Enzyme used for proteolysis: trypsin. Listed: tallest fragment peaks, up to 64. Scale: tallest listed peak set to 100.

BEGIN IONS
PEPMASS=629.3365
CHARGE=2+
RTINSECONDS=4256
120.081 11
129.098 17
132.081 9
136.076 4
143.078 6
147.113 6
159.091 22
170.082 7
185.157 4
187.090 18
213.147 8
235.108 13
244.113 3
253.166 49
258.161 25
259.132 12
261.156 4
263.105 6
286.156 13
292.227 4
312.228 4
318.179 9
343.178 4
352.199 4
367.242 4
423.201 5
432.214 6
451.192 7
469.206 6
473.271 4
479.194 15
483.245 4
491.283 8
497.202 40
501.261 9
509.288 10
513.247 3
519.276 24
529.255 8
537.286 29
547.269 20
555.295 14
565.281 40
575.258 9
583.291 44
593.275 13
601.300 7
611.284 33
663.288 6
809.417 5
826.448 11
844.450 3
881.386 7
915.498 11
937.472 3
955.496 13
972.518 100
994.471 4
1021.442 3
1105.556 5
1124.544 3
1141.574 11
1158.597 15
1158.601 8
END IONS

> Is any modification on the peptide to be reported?
No modifications to list.

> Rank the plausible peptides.
VGERVWVNGNK [98%]

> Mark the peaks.
y1 at 147.113; y2 at 261.156; y3 at 318.179; y4 at 432.214; y8 at 972.518; y10 at 1158.601; b7 at 826.448; y8-NH3 at 955.496; y10-NH3 at 1141.574; b7-NH3 at 809.417; W immonium at 159.091

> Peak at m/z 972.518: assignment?
m/z 972.518 = y8; the last 8 residues (RVWVNGNK), charge 1+.

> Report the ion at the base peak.
At m/z 972.518 the ion is y8, which denotes the last 8 residues (RVWVNGNK), charge 1+.

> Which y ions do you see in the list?
y1, y2, y3, y4, y8 and y10.